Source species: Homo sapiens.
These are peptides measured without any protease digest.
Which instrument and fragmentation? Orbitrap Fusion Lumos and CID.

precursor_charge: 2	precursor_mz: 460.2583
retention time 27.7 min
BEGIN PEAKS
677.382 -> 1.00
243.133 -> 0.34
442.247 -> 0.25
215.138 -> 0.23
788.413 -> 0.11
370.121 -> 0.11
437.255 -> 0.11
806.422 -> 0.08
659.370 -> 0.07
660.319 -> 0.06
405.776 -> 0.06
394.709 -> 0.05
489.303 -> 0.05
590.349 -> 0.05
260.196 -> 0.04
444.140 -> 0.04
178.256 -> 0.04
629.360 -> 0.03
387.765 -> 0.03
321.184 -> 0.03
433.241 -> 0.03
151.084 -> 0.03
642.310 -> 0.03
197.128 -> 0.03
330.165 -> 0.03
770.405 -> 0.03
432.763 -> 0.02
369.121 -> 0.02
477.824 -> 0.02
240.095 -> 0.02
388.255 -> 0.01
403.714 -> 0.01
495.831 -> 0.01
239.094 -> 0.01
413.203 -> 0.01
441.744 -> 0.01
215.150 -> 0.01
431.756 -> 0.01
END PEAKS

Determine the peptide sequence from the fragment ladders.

The precursor ion (m/z 460.2583, charge 2+) has a neutral mass of 918.502 Da.

y series, C-terminal residue first, counted from water plus a proton (19.018):
y2 260.196: +241.178 = a gap that fits K + L/I (order open)
y3 388.255: +128.059 = Q
y4 489.303: +101.048 = T
y5 590.349: +101.046 = T
y6 677.382: +87.033 = S
y7 806.422: +129.040 = E
Last y ion to MH+: 113.09 = L/I

From the N-terminus, the b series, with one proton (1.007) as its origin:
b2 243.133: +242.126 = a gap that fits E + L/I, or K + N (order open)
b3 330.165: +87.032 = S
b 660.319: +330.154 = unidentified residues
b 788.413: +128.094 = K
Taking water and the last b ion from MH+ leaves 113.09 = L/I

The peptide that matches is IESTTQKI, with a calculated mass of 918.502 Da. Caveat: nothing in these steps tells L from I.

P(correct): 0.99
Fragment matches: 260.196 -> y2, 388.255 -> y3, 489.303 -> y4, 590.349 -> y5, 677.382 -> y6, 806.422 -> y7, 403.714 -> y7(2+), 243.133 -> b2, 330.165 -> b3, 660.319 -> b6, 788.413 -> b7, 394.709 -> b7(2+), 659.370 -> y6-18, 413.203 -> b4-18, 642.310 -> b6-18, 770.405 -> b7-18, 215.138 -> a2